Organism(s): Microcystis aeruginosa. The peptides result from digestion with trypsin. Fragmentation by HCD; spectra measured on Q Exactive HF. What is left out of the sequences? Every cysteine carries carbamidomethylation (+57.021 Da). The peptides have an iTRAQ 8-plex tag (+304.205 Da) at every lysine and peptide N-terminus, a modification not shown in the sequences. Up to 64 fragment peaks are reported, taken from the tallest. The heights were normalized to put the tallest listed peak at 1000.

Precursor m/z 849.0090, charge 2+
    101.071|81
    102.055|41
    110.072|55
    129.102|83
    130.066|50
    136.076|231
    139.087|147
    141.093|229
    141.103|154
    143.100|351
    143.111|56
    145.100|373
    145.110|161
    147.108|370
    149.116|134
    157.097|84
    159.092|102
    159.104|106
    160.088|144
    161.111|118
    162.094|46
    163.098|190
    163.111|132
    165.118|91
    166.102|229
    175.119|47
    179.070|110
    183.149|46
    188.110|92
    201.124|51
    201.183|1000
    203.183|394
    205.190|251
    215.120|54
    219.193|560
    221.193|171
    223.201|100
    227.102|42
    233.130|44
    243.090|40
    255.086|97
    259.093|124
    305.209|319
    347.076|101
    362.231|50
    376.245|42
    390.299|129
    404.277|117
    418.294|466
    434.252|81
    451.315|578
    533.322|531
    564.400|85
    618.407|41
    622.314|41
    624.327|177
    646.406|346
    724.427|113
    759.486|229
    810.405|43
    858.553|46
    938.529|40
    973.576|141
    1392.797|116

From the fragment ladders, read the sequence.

Neutral precursor mass: 1696.003 Da, from m/z 849.0090 at charge 2+.

Here is the y series, read from the C-terminus and starting from water plus a proton (19.018):
y1 451.315: +432.297 = K(+304.21)
y2 564.400: +113.085 = L/I
y3 724.427: +160.027 = C(+57.02)
y5 938.529: +214.102 = possibly D + V
Beyond the last y ion, up to the whole peptide (MH+): 758.48 = a gap, left open

b ions read from the N-terminal end; the starting point is a proton (1.007):
b1 418.294: +417.287 = L/I with the terminal +304.21
b2 533.322: +115.028 = D
b3 646.406: +113.084 = L/I
b4 759.486: +113.080 = L/I
b5 858.553: +99.067 = V
b6 973.576: +115.023 = D
The gap from the last b ion to the whole peptide (MH+, less water) is 705.42, which corresponds to a gap, left open

The matched peptide reads LDLIVDCLK and has a calculated mass of 1696.005 Da. Note that the steps do not separate L from I.

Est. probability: 99%
Marked peaks: 305.209 = tag ion, 390.299 = a1, 418.294 = b1, 451.315 = y1, 533.322 = b2, 564.400 = y2, 618.407 = a3, 646.406 = b3, 724.427 = y3, 759.486 = b4, 858.553 = b5, 938.529 = y5, 973.576 = b6